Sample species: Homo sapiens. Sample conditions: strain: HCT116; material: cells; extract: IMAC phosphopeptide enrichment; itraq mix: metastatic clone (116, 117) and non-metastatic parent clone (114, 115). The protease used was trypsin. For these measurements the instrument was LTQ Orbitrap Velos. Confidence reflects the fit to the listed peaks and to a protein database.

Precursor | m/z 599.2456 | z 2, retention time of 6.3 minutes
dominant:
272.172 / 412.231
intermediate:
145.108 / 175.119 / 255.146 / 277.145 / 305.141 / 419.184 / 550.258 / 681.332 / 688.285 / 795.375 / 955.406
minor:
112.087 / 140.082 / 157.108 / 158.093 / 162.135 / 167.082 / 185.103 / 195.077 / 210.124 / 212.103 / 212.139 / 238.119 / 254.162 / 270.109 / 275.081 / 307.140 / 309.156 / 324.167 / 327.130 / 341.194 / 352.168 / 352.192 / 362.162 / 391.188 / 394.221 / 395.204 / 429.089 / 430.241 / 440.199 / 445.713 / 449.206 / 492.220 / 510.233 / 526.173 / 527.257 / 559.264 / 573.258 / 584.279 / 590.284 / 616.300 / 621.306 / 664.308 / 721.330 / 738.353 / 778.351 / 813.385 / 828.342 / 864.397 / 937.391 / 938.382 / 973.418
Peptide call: (itraq4)-C(cam)GGPGDAS(ph)PR
Confidence: near certain, 99%
Molecular formula: C41[13C]3H73N15[15N]O19PS
Intensity explained: 76%
Bond coverage: 7 of 9
Protein match: Wee1-like protein kinase (WEE1, P30291)
Protein's organism: Homo sapiens
Labelled peaks:
112.087,immonium R-NH3
145.108,whole tag
157.108,y1-H2O
158.093,y1-NH3
175.119,y1
212.103,internal GGP
254.162,y2-H2O
255.146,y2-NH3
270.109,internal PGD
272.172,y2
277.145,a1
305.141,b1
327.130,internal GPGD
341.194,y3-H3PO4
362.162,b2
391.188,a3
412.231,y4-H3PO4
419.184,b3
527.257,y5-H3PO4
550.258,p-H3PO4^2+
573.258,b5
584.279,y6-H3PO4
681.332,y7-H3PO4
688.285,b6
738.353,y8-H3PO4
795.375,y9-H3PO4
828.342,b8-H3PO4